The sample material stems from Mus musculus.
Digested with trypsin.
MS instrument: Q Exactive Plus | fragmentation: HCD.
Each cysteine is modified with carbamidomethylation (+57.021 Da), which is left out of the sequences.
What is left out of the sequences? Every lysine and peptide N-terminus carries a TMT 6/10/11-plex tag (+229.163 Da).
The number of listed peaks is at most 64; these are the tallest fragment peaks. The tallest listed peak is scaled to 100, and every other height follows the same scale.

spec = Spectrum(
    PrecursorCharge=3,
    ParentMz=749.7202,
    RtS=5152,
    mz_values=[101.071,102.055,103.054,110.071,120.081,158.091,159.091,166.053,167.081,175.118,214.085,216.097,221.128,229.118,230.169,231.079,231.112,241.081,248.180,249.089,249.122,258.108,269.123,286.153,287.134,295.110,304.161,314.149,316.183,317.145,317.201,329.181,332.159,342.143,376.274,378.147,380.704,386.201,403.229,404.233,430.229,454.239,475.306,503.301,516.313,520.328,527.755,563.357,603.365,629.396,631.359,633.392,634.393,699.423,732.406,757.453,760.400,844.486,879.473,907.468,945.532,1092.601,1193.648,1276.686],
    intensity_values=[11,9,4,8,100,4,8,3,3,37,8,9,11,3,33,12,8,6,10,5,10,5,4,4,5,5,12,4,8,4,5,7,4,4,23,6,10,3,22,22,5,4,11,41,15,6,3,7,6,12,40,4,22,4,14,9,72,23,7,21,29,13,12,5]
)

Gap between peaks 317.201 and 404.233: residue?
Gap of 87.032 observed, consistent with residue mass 87.032 for serine (S).

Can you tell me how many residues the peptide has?
17 residues long.

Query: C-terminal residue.
Arginine, symbol R.

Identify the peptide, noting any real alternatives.
SSVQEFM[Oxidation]TFTSQLIVER
Confidence: almost certain

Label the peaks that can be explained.
ion	m/z
immonium Q	101.071
immonium E	102.055
immonium F	120.081
y1-NH3	158.091
y1	175.118
int SQ	216.097
int TF-CO	221.128
int VE	229.118
tag ion	230.169
int M[Oxidation]T-H2O	231.079
int TF-H2O	231.112
int M[Oxidation]T	249.089
int TF	249.122
int QE	258.108
y2-H2O	286.153
y2-NH3	287.134
int FM[Oxidation]	295.110
y2	304.161
int TSQ	317.145
b1	317.201
int SQL	329.181
y3-NH3	386.201
y3	403.229
b2	404.233
int TSQL	430.229
a3	475.306
b3	503.301
y4	516.313
a4	603.365
y5	629.396
b4	631.359
a5	732.406
y6	757.453
b5	760.400
y7	844.486
a6	879.473
b6	907.468
y8	945.532
y9	1092.601
y10	1193.648
y11-CH4SO	1276.686

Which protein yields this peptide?
Synaptobrevin homolog YKT6 (Ykt6, Q9CQW1), residues 34 to 50.